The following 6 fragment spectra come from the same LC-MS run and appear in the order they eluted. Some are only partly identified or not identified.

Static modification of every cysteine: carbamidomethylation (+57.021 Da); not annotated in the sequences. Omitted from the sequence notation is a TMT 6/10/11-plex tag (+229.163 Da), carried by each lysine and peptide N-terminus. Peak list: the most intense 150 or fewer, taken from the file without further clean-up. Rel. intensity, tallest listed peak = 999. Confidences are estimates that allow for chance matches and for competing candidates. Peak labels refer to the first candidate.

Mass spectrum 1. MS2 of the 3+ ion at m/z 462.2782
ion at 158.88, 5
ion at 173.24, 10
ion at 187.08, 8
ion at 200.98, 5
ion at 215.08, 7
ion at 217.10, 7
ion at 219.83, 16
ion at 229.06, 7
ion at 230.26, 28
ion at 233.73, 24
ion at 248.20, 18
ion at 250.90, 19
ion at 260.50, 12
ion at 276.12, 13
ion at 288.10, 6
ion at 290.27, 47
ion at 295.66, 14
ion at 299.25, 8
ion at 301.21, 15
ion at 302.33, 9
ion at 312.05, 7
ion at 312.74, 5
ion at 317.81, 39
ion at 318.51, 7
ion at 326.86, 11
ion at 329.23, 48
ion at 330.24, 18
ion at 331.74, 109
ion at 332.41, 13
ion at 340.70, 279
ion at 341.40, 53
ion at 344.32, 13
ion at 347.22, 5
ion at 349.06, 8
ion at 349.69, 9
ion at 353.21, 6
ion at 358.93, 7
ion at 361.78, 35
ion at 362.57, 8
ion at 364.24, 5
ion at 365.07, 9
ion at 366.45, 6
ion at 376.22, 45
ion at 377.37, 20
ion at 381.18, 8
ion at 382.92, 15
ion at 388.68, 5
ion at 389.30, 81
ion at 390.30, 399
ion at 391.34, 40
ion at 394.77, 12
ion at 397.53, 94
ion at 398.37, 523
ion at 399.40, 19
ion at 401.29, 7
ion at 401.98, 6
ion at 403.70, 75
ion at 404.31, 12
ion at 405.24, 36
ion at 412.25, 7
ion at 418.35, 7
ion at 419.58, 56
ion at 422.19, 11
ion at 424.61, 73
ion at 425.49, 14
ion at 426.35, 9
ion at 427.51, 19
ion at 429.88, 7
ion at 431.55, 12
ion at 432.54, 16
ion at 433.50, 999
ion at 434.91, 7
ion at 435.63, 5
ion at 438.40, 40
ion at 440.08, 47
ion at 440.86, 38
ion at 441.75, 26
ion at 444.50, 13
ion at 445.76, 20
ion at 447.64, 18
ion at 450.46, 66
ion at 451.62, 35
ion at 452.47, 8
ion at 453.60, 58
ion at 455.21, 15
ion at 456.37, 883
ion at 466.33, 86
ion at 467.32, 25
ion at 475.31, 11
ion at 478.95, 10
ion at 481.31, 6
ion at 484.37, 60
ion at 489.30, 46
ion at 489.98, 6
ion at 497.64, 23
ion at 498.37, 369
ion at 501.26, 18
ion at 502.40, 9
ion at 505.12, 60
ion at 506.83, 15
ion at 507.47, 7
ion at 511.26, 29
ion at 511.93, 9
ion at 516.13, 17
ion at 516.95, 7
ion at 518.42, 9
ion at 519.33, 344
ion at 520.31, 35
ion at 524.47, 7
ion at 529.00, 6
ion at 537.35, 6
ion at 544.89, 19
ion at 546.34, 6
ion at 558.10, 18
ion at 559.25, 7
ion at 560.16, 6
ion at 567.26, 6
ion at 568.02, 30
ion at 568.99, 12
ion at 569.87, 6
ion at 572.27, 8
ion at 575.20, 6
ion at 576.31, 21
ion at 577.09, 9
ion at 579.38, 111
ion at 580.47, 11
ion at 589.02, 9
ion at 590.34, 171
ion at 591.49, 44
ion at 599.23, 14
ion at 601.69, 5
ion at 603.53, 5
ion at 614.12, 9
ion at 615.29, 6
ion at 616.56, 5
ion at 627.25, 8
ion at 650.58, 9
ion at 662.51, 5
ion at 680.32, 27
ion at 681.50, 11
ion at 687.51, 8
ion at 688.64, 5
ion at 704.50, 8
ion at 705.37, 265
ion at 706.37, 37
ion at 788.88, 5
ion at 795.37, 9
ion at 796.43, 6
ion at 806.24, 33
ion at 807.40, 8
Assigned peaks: y4 = 705.37; y5 2+ = 403.70; b2 = 466.33; b3 = 579.38; b4 = 680.32; b4 2+ = 340.70; b4-H2O 2+ = 331.74; prec-H2O 3+ = 456.37; b2 M+1 = 467.32; b3 M+1 = 580.47; b4 M+1 = 681.50; y4 M+1 = 706.37
Match: HVITAEEK (confidence 75%); else VHLETAEK (confidence 15%)
More than one sequence is compatible with the scan.
Neutral mass: 1383.813 Da

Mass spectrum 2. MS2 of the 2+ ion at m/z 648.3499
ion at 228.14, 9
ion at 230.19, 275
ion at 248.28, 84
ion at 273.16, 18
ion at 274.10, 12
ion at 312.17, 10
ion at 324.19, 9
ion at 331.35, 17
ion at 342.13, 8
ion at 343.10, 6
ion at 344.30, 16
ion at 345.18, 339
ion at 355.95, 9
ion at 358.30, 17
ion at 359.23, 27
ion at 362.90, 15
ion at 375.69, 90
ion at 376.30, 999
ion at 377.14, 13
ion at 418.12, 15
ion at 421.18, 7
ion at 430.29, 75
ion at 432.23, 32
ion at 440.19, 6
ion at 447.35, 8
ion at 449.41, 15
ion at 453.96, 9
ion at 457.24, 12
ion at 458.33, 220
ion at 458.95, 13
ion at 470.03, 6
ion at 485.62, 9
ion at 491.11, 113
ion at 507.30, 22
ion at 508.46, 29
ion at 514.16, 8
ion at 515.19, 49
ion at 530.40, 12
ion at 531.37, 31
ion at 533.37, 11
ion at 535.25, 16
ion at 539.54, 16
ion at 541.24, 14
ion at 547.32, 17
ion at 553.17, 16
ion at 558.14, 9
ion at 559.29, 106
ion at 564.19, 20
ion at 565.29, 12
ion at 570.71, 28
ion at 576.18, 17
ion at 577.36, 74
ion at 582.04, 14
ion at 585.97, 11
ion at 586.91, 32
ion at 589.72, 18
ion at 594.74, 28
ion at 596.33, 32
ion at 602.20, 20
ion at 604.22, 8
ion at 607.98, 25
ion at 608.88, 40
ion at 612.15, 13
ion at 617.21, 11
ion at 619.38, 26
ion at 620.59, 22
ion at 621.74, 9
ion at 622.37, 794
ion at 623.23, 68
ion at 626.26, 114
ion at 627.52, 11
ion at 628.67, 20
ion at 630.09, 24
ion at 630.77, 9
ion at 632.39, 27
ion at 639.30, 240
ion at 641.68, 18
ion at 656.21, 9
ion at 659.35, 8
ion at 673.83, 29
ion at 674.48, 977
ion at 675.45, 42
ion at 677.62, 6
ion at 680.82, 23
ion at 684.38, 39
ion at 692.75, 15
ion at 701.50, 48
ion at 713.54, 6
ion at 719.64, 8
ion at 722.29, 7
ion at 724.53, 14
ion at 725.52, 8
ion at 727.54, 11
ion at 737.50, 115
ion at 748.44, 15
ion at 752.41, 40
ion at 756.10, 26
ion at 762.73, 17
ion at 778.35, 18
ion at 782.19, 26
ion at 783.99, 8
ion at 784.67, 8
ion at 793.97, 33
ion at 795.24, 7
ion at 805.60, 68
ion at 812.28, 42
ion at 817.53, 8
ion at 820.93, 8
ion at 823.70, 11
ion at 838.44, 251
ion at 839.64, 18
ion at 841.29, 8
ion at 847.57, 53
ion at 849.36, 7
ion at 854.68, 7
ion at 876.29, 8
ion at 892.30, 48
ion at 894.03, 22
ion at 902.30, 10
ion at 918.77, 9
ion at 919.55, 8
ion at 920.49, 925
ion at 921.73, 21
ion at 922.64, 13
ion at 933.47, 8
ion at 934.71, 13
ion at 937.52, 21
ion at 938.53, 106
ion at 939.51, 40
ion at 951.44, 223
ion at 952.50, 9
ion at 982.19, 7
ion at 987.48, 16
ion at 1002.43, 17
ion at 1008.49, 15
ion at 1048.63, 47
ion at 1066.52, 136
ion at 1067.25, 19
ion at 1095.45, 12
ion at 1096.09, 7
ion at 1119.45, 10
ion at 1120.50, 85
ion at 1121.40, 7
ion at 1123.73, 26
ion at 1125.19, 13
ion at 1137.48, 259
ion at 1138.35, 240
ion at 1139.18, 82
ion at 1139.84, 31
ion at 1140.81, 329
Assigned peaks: y1 = 376.30; y3 = 622.37; y4 = 737.50; y5 = 838.44; y6 = 951.44; b1 = 345.18; b2 = 458.33; b3 = 559.29; b4 = 674.48; b6 = 920.49; y1-NH3 = 359.23; a2 = 430.29; a3 = 531.37; prec-H2O 2+ = 639.30; y1 M+1 = 377.14; y3 M+1 = 623.23; b4 M+1 = 675.45; y6 M+1 = 952.50
Match: DLTDMDK (confidence 99%)
Molecular formula: C49[13C]8H96N10[15N]2O19S; Precursor mass error: +0.6 ppm; Bonds covered: 5 of 6; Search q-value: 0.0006; Neutral mass: 1294.685 Da; Order taken from the database: M5-D6

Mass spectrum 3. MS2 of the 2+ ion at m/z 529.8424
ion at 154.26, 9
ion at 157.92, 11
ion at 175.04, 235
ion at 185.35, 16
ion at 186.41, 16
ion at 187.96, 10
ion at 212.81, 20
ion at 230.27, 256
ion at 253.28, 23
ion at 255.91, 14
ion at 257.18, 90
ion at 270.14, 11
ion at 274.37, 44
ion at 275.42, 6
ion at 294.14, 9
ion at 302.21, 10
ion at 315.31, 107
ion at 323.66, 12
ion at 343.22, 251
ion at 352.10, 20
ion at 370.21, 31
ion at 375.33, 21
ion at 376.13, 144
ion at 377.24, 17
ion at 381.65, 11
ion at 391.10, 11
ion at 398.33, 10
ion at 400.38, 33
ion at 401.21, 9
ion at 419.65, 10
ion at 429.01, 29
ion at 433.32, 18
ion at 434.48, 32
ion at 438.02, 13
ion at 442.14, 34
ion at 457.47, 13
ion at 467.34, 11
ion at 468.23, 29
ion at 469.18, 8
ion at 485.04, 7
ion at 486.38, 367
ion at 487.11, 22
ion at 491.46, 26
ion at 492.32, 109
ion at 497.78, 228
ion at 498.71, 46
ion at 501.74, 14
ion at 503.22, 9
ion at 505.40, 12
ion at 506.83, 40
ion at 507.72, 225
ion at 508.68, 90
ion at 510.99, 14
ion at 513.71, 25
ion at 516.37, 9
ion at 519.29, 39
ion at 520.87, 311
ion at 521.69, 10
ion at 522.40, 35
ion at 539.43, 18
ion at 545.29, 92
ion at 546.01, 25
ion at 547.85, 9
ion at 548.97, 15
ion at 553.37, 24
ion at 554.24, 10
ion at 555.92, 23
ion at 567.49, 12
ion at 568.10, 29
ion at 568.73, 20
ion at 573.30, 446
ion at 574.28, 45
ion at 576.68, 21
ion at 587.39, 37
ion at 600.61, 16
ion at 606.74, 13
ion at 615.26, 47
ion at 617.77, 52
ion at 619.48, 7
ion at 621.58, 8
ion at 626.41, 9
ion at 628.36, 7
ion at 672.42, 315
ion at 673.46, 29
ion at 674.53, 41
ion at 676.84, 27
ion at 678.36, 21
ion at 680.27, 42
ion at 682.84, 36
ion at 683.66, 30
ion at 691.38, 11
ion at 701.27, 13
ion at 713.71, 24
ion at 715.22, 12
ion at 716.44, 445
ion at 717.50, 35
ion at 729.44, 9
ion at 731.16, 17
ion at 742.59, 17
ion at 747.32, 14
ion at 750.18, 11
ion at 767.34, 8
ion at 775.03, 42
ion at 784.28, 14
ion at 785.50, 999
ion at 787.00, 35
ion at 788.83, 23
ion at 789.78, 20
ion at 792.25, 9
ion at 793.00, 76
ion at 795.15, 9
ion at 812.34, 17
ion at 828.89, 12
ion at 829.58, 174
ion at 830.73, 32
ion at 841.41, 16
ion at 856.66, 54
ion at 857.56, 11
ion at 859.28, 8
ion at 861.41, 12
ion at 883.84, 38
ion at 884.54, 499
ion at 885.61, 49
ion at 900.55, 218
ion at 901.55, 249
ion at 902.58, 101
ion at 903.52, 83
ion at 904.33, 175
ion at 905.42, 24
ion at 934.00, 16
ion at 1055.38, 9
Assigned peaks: y1 = 175.04; y4 = 486.38; y6 = 716.44; b1 = 343.22; b3 = 573.30; b4 = 672.42; b5 = 785.50; b6 = 884.54; y2-NH3 = 257.18; y3-NH3 = 370.21; a1 = 315.31; a3 = 545.29; prec-H2O 2+ = 520.87; b3 M+1 = 574.28; b4 M+1 = 673.46; y6 M+1 = 717.50; b6 M+1 = 885.61
Match: ITEVLVR (confidence 65%); else LTEVLVR (confidence 30%)
The sequence fits with Ile and with Leu.
Neutral mass: 1057.670 Da

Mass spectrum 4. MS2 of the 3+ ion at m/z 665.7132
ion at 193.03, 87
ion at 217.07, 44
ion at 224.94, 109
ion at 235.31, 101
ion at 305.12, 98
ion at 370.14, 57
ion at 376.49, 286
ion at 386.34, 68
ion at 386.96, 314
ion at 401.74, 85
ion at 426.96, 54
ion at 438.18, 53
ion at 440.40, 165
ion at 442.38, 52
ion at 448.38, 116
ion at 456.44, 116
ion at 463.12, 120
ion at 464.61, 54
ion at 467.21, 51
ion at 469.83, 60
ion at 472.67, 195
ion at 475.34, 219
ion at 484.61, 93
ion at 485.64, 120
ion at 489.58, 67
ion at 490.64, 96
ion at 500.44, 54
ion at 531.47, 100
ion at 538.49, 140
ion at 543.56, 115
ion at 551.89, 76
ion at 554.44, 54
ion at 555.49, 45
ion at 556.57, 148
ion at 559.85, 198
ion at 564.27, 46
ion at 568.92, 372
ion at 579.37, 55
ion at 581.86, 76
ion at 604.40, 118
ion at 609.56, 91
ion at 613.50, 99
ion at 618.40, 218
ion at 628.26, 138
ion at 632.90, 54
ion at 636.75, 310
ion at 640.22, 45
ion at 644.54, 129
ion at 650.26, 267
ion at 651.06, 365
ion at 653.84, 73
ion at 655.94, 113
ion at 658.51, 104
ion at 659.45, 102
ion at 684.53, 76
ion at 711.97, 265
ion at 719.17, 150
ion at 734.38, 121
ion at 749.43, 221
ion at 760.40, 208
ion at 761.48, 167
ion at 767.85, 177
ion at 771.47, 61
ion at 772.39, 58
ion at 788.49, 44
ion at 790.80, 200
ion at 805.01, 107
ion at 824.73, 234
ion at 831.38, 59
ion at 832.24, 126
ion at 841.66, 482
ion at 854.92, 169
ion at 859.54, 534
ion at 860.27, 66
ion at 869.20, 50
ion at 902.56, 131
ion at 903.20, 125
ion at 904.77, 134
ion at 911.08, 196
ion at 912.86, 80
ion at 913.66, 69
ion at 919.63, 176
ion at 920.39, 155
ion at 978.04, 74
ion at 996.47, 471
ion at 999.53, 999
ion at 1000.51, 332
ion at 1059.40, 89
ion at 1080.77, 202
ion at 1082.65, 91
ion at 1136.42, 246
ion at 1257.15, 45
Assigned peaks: y6 = 760.40; y7 = 831.38; y9 = 999.53; y10 = 1136.42; y10 2+ = 568.92; b3 = 531.47; b6 = 859.54; b7 = 996.47; b10 2+ = 618.40; b13 2+ = 805.01; b14 2+ = 854.92; b15 2+ = 911.08; y3-NH3 = 370.14; b8-H2O 2+ = 538.49; y3 or b5 2+ = 386.96; y9 M+1 = 1000.51
Match: TTVQLSHPAAMELVLR (confidence 99%)
Molecular formula: C85[13C]4H152N23[15N]O25S; Precursor mass error: -0.4 ppm; Bonds covered: 8 of 15; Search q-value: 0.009; Neutral mass: 1994.118 Da; Order taken from the database: T1-V3, Q4-S6, P8-A9, M11-L13

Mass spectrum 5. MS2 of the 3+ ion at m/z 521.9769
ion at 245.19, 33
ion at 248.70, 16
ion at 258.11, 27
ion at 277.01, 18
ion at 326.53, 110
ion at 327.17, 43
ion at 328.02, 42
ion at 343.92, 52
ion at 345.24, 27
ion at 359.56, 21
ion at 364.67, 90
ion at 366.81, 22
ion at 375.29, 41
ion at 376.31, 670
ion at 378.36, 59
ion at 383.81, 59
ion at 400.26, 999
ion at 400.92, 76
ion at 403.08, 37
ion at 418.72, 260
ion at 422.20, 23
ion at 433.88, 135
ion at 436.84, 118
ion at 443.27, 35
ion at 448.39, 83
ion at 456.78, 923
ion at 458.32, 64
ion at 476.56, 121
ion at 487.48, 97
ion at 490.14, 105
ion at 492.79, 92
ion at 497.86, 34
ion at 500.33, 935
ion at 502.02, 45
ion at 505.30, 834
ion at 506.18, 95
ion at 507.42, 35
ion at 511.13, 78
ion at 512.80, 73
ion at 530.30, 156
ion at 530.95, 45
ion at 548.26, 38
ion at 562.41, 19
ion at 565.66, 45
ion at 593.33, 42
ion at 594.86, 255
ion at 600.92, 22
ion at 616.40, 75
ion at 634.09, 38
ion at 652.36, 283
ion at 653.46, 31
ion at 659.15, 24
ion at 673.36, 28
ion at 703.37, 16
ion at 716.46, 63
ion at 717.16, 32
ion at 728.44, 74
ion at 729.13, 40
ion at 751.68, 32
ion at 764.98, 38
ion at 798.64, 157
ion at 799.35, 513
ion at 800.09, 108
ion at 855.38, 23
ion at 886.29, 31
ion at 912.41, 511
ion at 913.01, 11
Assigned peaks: y1 = 376.31; y2 = 505.30; y3 = 652.36; y3 2+ = 326.53; y5 2+ = 418.72; b5 = 728.44; b5 2+ = 364.67; b6 = 799.35; b6 2+ = 400.26; b7 = 912.41; b7 2+ = 456.78; b8 2+ = 530.30; b9 2+ = 594.86; y2 M+1 = 506.18; y3 M+1 = 653.46
Match: GEQALALFEK (confidence 99%)
Molecular formula: C66[13C]8H120N14[15N]2O20; Precursor mass error: +0.9 ppm; Bonds covered: 5 of 9; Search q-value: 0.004; Neutral mass: 1562.909 Da; Order taken from the database: G1-L5

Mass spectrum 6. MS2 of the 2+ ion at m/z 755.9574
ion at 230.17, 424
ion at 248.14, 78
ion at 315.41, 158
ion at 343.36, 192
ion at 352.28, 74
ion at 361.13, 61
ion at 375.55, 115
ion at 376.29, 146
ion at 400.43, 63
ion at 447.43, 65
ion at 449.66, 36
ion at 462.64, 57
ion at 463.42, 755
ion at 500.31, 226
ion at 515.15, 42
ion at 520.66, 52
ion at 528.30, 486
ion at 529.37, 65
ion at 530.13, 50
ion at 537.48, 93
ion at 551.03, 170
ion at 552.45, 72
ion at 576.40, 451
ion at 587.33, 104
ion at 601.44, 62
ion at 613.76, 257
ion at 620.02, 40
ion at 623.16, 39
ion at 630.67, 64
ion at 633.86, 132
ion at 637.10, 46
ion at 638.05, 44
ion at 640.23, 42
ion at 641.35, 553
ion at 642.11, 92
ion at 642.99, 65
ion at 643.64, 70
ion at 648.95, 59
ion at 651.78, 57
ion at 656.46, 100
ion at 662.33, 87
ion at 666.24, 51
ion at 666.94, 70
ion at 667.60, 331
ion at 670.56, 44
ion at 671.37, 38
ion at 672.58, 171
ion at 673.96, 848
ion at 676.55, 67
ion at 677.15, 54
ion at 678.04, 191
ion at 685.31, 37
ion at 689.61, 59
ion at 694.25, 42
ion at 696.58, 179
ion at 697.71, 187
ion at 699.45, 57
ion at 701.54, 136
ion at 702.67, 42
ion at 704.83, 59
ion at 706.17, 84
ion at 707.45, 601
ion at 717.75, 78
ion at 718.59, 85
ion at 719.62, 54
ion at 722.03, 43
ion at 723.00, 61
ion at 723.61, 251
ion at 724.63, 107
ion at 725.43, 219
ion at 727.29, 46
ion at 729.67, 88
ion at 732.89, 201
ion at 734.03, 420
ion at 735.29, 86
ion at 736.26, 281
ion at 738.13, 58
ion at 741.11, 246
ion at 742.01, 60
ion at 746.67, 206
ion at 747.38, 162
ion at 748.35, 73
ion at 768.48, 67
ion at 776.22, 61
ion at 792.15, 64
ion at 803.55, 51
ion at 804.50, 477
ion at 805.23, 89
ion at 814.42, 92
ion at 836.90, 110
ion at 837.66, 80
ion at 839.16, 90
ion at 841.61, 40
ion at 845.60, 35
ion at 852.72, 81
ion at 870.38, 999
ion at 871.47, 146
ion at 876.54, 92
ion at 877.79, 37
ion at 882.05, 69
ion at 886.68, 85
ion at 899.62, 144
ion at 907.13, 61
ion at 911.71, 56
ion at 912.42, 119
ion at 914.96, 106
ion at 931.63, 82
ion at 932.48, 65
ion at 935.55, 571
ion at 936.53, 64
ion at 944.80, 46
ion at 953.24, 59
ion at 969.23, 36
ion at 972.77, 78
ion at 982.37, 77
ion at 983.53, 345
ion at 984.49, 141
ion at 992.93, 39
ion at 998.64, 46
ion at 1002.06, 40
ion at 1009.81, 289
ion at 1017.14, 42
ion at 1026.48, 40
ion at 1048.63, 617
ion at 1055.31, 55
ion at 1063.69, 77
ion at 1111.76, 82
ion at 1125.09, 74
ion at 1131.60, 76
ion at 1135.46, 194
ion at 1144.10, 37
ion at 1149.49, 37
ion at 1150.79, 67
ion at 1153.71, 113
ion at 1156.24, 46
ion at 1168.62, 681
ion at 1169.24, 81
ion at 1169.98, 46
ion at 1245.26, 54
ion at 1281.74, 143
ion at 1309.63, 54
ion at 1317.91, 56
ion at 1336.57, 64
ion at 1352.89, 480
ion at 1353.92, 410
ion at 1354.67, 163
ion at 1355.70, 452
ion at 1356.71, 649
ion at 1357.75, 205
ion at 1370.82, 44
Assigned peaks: y1 = 376.29; y2 = 463.42; y3 = 576.40; y4 = 707.45; y5 = 870.38; y6 = 983.53; y7 = 1111.76; y8 = 1168.62; b1 = 343.36; b3 = 528.30; b4 = 641.35; b5 = 804.50; b6 = 935.55; b7 = 1048.63; a1 = 315.41; a3 = 500.31; b3 M+1 = 529.37; y5 M+1 = 871.47; b6 M+1 = 936.53; y6 M+1 = 984.49
Match: IGQLYMISK (confidence 99%)
Molecular formula: C64[13C]8H121N13[15N]2O17S; Precursor mass error: +0.5 ppm; Bonds covered: 8 of 8; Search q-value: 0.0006; Neutral mass: 1509.900 Da; Order taken from the database: none

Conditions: Species in the dataset: Homo sapiens and Mus musculus. Sample details: material: sorted blood reticulocytes; method: TMT multiplexed, SPS-MS3 with FAIMS; fraction: BPRP fraction 10. Digestion was done with trypsin. Acquired with CID fragmentation. Fragment masses are of low resolution, good to about 0.5 m/z.